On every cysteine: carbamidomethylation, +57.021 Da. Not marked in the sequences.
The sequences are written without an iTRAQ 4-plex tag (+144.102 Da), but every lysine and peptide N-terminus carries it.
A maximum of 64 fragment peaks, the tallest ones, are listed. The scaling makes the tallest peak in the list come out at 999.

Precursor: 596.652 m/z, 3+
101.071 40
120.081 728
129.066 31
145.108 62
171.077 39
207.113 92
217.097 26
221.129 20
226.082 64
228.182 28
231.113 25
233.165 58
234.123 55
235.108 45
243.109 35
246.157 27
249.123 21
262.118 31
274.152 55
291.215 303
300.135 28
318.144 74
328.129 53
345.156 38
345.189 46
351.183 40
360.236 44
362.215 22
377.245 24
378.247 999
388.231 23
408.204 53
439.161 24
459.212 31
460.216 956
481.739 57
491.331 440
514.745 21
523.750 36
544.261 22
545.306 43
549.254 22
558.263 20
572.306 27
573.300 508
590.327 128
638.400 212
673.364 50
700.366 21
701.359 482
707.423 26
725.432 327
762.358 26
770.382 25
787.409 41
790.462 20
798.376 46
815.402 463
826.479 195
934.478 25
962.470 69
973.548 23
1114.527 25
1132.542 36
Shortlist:
* EADIQNFTSFISK - 0.99
Modifications: only the fixed ones | Elemental formula: C75[13C]6H126N18[15N]2O25 | Calculated mass: 1786.9345 Da | Bonds covered: 12 of 12 | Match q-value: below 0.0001 | Protein's organism: Mus musculus | Residues whose order the peaks leave open: none
Labelled peaks: 101.071 [imm. Q], 120.081 [imm. F], 145.108 [intact tag], 207.113 [internal SF-CO], 217.097 [internal SF-H2O], 221.129 [internal FT-CO], 231.113 [internal FT-H2O], 234.123 [internal NF-CO], 235.108 [internal SF], 243.109 [internal QN], 246.157 [a1], 249.123 [internal FT], 262.118 [internal NF], 274.152 [b1], 291.215 [y1], 345.189 [b2], 360.236 [y2-H2O], 378.247 [y2], 460.216 [b3], 491.331 [y3], 545.306 [a4], 573.300 [b4], 638.400 [y4], 673.364 [a5], 701.359 [b5], 707.423 [y5-H2O], 725.432 [y5], 787.409 [a6], 798.376 [b6-NH3], 815.402 [b6], 826.479 [y6], 934.478 [a7], 962.470 [b7], 973.548 [y7], 1132.542 [b9-H2O]

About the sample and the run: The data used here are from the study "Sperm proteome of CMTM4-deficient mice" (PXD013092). The material is from Mus musculus. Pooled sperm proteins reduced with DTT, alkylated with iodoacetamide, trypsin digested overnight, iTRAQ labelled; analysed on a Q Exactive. Enzyme: trypsin. The instrument in this experiment was Q Exactive.